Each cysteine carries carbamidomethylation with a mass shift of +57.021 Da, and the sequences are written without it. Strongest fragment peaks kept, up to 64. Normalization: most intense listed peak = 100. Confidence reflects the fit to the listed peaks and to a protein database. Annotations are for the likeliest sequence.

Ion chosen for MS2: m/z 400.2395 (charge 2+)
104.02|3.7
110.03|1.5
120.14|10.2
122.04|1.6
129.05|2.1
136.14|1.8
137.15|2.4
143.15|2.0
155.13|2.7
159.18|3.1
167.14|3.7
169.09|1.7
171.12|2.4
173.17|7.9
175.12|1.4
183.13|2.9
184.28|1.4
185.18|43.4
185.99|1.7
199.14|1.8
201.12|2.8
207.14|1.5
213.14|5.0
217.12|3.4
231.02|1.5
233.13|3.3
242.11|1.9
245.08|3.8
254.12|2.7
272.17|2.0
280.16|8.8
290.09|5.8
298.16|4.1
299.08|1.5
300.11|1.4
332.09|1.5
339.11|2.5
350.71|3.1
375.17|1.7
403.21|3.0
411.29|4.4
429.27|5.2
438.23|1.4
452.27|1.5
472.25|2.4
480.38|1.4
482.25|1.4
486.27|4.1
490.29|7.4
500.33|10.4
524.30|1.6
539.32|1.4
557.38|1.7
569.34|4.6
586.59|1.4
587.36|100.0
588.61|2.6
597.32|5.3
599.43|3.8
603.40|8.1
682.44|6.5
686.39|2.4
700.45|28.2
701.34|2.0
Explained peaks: 298.16 y2, 429.27 y3, 500.33 y4, 587.36 y5, 700.45 y6, 350.71 y6++, 213.14 b2, 167.14 y1-H2O, 280.16 y2-H2O, 411.29 y3-H2O, 569.34 y5-H2O, 682.44 y6-H2O, 597.32 b6-H2O, 272.17 a3, 185.18 y1 or a2, 104.02 immonium M, 701.34 y6 M+1
Peptide: VLSAMIR(+10.01)
P(correct): 0.99
Theoretical neutral mass: 798.4661 Da | Precursor error: -2.1 ppm | Share of listed intensity explained: 65% | Bonds covered: 5 of 6 | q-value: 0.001 | Species: Homo sapiens | Observed mass: 798.464 Da

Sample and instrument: Origin (species): Homo sapiens. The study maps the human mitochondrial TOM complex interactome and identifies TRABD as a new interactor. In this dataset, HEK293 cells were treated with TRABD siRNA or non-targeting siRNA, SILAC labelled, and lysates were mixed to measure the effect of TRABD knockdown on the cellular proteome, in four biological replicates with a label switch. SILAC-labelled HEK293 Flp-In T-REx cells, siRNA knockdown for 72 h, equal lysate amounts mixed, urea lysis, reduction/alkylation, tryptic in-solution digestion; Vanquish Neo UHPLC coupled to Orbitrap Ascend Tribrid. Peptides were generated by digestion with trypsin. Note that the data were acquired on Orbitrap Ascend with HCD fragmentation. Fragment tolerance: 0.5 m/z.